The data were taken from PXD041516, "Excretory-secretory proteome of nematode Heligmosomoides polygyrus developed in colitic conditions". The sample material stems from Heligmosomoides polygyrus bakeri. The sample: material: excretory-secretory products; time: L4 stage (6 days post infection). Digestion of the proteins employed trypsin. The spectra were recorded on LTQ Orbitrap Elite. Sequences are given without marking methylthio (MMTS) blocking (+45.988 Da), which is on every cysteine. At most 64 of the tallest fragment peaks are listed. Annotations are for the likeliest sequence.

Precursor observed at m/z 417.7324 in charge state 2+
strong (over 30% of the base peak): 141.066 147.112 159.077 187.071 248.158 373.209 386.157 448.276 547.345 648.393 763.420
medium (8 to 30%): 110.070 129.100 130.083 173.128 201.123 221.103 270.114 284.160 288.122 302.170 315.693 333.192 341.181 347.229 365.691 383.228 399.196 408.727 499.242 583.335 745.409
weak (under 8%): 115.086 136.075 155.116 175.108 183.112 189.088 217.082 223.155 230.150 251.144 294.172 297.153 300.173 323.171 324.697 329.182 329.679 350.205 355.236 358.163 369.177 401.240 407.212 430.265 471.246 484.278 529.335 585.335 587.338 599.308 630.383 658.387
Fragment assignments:
147.112	y1 +K
248.158	y2 +T
347.229	y3 +V
448.276	y4 +T
547.345	y5 +V
648.393	y6 +T
324.697	y6(2+)
763.420	y7 +D
187.071	b2 +AD
288.122	b3 +T
230.150	y2-H2O
430.265	y4-H2O
529.335	y5-H2O
630.383	y6-H2O
315.693	y6-H2O(2+)
745.409	y7-H2O
373.209	y7-H2O(2+)
369.177	b4-H2O
159.077	a2
408.727	precursor-H2O(2+)
173.128	int TV-CO
183.112	int TV-H2O
189.088	int DT-CO
201.123	int TV
217.082	int DT
284.160	int TVT-H2O
302.170	int TVT
401.240	int TVTV
Peptide matches:
- ADTVTVTK [very strong]
Formula: C35H63N9O14 | Precursor mass error: +1.0 ppm | Cleavages seen: 7 of 7 | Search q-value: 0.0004 | From protein: Peptidyl-prolyl cis-trans isomerase (HPBE_LOCUS18682, A0A183G9Q2) | Position in protein: 19-26 | Protein's organism: Heligmosomoides polygyrus | Observed mass: 833.450 Da | Residues whose order the peaks leave open: none